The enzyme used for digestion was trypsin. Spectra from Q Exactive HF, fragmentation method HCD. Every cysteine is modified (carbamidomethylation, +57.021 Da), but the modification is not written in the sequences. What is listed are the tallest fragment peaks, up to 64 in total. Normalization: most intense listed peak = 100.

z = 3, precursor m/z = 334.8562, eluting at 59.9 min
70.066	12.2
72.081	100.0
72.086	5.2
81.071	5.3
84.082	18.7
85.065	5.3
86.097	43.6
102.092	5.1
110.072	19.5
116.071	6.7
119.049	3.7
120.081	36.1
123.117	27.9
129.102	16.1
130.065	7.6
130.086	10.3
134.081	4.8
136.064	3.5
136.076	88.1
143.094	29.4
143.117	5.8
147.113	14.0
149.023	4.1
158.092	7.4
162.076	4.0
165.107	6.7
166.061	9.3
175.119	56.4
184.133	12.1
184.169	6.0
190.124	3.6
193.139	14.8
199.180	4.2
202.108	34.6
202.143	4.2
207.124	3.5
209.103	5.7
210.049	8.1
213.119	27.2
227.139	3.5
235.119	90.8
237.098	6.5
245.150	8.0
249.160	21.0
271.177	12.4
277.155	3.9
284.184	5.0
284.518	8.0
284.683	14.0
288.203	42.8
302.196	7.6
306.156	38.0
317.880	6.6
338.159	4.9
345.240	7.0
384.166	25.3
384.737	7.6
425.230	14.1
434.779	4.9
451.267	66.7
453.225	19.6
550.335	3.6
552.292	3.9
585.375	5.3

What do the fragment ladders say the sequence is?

The precursor appears at m/z 334.8562 with charge 3+; its neutral mass is 1001.547 Da.

y-ion series, C-terminus onward, starting at 19.018 (water plus a proton):
y1 175.119: +156.101 = R
y2 288.203: +113.084 = L/I
y3 451.267: +163.064 = Y
y4 550.335: +99.068 = V
MH+ minus the last y ion: 452.22 = an unresolved gap

b ladder, starting at 1.007 for a proton, read from the N-terminus:
b2 235.119: +234.112 = a gap, perhaps A + Y, or F + S, or H + P
b3 306.156: +71.037 = A
b4 453.225: +147.069 = F
b5 552.292: +99.067 = V
(MH+ - H2O) less the final b ion: 432.25 = an unresolved gap

Combined: (234.112 Da)AFVYLR. These steps give only the mass of each gap. Each L may be isoleucine.

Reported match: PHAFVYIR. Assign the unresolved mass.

PH weighs 234.112, for the gap of 234.112.
Peptide mass: 1001.545 Da (calculated).

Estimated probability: 0.99
Fragment assignments: immonium V = 72.08, b(2) = 235.12, immonium Y = 136.08, y(3) = 451.27, y(1) = 175.12, immonium L/I = 86.10, y(2) = 288.20, b(3) = 306.16, immonium F = 120.08, internal-YI-CO = 249.16, b(4) = 453.23, immonium H = 110.07, a(4) = 425.23, y(2)-NH3 = 271.18, immonium P = 70.07, y(1)-NH3 = 158.09, internal-HA = 209.10, internal-YI = 277.16, b(5) = 552.29, y(4) = 550.34, a(2) = 207.12